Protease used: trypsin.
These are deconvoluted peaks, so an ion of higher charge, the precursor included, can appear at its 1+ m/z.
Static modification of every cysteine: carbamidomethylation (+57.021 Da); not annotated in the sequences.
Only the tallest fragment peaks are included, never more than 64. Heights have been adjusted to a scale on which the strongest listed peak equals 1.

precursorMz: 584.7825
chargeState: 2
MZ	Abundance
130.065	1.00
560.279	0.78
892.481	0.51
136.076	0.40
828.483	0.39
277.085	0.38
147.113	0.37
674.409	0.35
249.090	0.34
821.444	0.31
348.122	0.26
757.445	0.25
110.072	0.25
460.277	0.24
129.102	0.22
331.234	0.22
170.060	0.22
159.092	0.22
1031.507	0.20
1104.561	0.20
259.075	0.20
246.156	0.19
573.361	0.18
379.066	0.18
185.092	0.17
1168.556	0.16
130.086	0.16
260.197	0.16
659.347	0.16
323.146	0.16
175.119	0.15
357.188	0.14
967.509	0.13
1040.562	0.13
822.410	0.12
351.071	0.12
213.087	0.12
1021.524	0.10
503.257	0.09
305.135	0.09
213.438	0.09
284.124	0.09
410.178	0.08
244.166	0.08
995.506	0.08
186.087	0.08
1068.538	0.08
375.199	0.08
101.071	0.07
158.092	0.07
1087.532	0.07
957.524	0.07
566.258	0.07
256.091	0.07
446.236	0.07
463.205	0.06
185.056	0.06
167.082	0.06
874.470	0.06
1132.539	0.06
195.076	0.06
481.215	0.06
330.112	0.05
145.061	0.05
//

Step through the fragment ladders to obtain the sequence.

The precursor m/z of 584.7825 at charge 2+ translates to a neutral mass of 1167.550 Da.

With water plus a proton (19.018) as the starting point, the y ladder from the C-terminus reads:
y1 147.113: +128.095 = K
y2 260.197: +113.084 = L/I
y3 331.234: +71.037 = A
y4 460.277: +129.043 = E
y5 573.361: +113.084 = L/I
y6 674.409: +101.048 = T
y7 821.444: +147.035 = M(+15.99)
y8 892.481: +71.037 = A
y9 1021.524: +129.043 = E
From the last y ion to the whole peptide (MH+): 147.03 = M(+15.99)

b ions, from the N-terminus, starting at a proton (1.007):
b2 277.085: +276.078 = perhaps E + M(+15.99) (order unknown)
b3 348.122: +71.037 = A

The sequence assigned to this spectrum is M[Oxidation]EAM[Oxidation]TIEALK, and its computed mass is 1167.552 Da. Note that the steps do not separate L from I.

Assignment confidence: 0.99
Explained peaks: 892.48 [y8], 828.48 [y8-CH4SO], 277.09 [b2], 147.11 [y1], 674.41 [y6], 249.09 [a2], 821.44 [y7], 348.12 [b3], 757.45 [y7-CH4SO], 460.28 [y4], 129.10 [y1-H2O], 331.23 [y3], 259.08 [b2-H2O], 573.36 [y5], 1168.56 [parent], 130.09 [y1-NH3], 260.20 [y2], 213.09 [b2-CH4SO], 1021.52 [y9], 284.12 [b3-CH4SO], 957.52 [y9-CH4SO], 874.47 [y8-H2O], 330.11 [b3-H2O]